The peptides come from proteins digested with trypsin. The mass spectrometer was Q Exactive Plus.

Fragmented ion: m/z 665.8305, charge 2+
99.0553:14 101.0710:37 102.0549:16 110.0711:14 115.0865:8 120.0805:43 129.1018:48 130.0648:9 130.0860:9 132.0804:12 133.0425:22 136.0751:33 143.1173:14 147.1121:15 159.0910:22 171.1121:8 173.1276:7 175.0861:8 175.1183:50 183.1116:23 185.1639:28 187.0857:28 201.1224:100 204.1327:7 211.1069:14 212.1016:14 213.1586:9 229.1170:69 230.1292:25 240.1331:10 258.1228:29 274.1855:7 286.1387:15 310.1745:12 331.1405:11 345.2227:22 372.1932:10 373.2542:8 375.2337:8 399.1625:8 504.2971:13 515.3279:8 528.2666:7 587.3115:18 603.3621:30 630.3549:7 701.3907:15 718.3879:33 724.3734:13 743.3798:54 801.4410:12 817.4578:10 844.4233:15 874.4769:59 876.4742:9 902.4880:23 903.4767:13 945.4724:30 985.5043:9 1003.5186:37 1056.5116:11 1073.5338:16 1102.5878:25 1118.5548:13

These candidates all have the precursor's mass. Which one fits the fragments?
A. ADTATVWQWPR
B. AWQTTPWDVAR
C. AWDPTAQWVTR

Answer B: AWQTTPWDVAR. b and y ions matched to peaks: 1 for A, 8 for B and 4 for C.

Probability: 99%
Explained peaks:
mz,ion
175.1183,y1
345.2227,y3
743.3798,y6
372.1932,y6^2
844.4233,y7
945.4724,y8
1073.5338,y9
258.1228,b2
1056.5116,y9-17
528.2666,y9-18^2
230.1292,a2
286.1387,internal DVA
399.1625,internal PWD
101.0710,imm. Q
159.0910,imm. W
Looks chimeric with: EVVEGVDVMVVR (2+), giving b2 229.1170, y2 274.1855, y3 373.2542, y4 504.2971, y5 603.3621, y6 718.3879, y7 817.4578, y8 874.4769, y9 1003.5186, y10 1102.5878